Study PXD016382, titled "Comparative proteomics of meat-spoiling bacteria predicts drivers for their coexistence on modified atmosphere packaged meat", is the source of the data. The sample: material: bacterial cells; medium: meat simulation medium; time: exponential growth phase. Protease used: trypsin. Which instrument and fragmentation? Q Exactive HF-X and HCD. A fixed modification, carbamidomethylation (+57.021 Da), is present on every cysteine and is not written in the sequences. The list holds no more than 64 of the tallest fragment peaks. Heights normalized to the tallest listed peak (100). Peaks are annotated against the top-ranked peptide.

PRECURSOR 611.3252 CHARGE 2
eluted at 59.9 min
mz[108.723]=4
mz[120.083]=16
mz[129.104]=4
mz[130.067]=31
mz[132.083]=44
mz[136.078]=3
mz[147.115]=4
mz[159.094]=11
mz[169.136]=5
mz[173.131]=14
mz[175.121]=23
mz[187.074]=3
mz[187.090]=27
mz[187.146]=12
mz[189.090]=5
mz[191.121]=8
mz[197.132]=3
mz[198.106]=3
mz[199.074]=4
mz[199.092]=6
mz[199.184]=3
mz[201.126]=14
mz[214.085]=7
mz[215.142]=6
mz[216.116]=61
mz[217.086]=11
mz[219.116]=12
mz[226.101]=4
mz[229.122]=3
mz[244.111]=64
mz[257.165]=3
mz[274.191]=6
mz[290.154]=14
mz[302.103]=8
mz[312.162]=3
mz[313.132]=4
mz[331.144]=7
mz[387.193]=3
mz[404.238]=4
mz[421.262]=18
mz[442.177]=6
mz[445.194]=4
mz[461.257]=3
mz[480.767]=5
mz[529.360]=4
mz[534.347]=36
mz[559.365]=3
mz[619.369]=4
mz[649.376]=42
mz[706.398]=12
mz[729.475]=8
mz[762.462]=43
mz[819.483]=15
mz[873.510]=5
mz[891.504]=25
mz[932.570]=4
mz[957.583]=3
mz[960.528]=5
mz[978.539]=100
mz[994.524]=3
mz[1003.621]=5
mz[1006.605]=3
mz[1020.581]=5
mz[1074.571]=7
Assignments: 978.539 y8, 244.111 b2, 216.116 a2, 762.462 y6, 649.376 y5, 534.347 y4, 891.504 y7, 175.121 y1, 421.262 y3, 120.083 immonium F, 201.126 int LD-28, 217.086 int SE, 159.094 immonium W, 331.144 b3, 274.191 y2, 442.177 b4-18, 189.090 int SE-28, 960.528 y8-18, 480.767 y8-18(2+), 404.238 y3-17, 313.132 b3-18, 199.074 int SE-18, 226.101 b2-18, 229.122 int LD, 257.165 y2-17
Likeliest peptide: GWSELDIFVR [0.99]
Modified residues: none
Formula: C57H84N14O16
Calculated monoisotopic mass: 1220.6190 Da
Matched intensity: 62%
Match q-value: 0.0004
Measured neutral mass: 1220.636 Da